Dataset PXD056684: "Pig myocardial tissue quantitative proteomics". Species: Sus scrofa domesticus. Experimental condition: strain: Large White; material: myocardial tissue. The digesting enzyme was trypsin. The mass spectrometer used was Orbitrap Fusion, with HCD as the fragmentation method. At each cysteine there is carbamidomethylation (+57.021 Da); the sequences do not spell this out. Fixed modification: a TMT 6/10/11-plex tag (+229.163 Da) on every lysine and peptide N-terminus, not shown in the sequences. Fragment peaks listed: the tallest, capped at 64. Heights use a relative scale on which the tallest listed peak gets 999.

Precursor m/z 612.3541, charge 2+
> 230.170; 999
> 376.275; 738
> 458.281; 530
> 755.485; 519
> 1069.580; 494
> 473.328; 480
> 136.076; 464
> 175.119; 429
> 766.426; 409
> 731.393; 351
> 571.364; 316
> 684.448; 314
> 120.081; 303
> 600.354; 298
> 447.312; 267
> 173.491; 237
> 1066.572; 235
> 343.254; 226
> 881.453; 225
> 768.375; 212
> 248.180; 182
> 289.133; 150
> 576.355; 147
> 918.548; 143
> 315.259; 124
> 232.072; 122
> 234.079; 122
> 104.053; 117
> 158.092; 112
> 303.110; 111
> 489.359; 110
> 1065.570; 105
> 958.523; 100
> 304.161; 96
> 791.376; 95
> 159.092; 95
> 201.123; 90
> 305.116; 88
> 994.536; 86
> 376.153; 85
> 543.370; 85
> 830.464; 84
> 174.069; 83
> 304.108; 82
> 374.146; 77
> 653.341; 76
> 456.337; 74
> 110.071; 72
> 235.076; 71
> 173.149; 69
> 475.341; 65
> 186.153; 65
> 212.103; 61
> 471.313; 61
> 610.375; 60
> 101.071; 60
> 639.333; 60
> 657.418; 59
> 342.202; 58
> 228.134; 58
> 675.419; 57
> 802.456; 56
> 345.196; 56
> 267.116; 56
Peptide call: LDILAYMR
Confidence: 0.99
Lower-ranked matches: none close
PTMs: only the fixed ones; Elemental formula: C53[13C]4H95N12[15N]O14S; Calculated mass: 1222.6947 Da; Share of listed intensity explained: 44%; Bond coverage: 7 of 7; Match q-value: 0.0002; Measured neutral mass: 1222.694 Da; Residues the ladder does not order: none
Fragment annotation: 104.053 [immonium M], 136.076 [immonium Y], 158.092 [y1-NH3], 175.119 [y1], 230.170 [tag ion], 289.133 [y2-NH3], 315.259 [a1], 342.202 [int DIL], 343.254 [b1], 458.281 [b2], 543.370 [a3], 571.364 [b3], 653.341 [y5], 684.448 [b4], 755.485 [b5], 766.426 [y6], 881.453 [y7], 918.548 [b6]